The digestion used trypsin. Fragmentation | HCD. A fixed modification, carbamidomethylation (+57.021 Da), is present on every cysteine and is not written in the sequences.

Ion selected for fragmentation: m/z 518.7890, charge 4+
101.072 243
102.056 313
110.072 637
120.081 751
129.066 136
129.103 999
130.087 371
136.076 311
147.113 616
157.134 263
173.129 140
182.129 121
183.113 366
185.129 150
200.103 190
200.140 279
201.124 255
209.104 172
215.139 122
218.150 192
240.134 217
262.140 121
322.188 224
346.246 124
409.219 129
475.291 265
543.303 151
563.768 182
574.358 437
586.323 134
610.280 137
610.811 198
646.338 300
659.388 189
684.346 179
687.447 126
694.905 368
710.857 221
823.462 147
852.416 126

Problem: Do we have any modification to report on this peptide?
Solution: No modifications to list.

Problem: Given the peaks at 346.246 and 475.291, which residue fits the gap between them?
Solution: Observed difference: 129.045. Matching residue: glutamate (E). Residue mass: 129.043.

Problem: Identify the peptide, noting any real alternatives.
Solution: QVAQQEAQRAQFLVEKAK
Certainty: high

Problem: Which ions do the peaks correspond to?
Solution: y1-H2O = 129.10 | imm(F) = 120.08 | y1 = 147.11 | y5 = 574.36 | y1-NH3 = 130.09 | y12++ = 694.91 | imm(E) = 102.06 | a2 = 200.14 | y4 = 475.29 | y2-NH3 = 201.12 | a1 = 101.07 | b11-H2O++ = 610.81 | y2 = 218.15 | int. AQ = 200.10 | y11++ = 659.39 | b12-H2O++ = 684.35 | y14++ = 823.46 | b4-H2O = 409.22 | y6 = 687.45 | y3 = 346.25